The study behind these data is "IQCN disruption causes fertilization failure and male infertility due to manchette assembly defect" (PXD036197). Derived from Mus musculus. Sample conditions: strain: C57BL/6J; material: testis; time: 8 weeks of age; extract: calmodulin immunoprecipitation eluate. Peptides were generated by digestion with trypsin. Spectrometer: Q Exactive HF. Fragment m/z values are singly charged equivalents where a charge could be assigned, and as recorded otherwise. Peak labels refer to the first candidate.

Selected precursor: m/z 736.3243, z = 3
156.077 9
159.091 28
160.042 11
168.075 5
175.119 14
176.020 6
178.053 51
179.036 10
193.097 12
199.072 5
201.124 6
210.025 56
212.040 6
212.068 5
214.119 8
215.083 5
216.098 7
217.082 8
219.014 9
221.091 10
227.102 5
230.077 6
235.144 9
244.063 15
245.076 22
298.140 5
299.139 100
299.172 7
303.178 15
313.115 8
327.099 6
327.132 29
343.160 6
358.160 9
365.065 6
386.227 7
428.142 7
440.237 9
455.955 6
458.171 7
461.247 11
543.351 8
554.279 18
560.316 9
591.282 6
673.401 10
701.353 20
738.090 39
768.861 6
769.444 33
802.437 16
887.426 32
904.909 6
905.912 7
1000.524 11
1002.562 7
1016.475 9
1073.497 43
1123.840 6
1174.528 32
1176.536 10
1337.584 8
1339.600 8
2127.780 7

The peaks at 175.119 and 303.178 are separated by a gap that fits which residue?
They sit 128.059 apart, and that matches glutamine (Q) (residue mass 128.059).

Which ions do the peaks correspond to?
[(175.12, "y(1)"), (303.18, "y(2)"), (440.24, "y(3)"), (554.28, "y(4)"), (701.35, "y(5)"), (887.43, "y(6)"), (1016.48, "y(7)"), (1073.50, "y(8)"), (1174.53, "y(9)"), (1337.58, "y(10)"), (327.13, "b(2)"), (299.14, "a(2)"), (159.09, "W immonium")]

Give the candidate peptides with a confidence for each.
YYVNNDTYTGEWFNHQR
Match confidence: 0.99
Other possibilities: -

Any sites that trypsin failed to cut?
Missed sites: 0.

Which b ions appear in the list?
b2.

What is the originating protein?
Radial spoke head 1 homolog (Rsph1, Q8VIG3), residues 106 to 122.

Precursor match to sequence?
The mass error is +0.3 ppm, as the calculated m/z is 736.3241.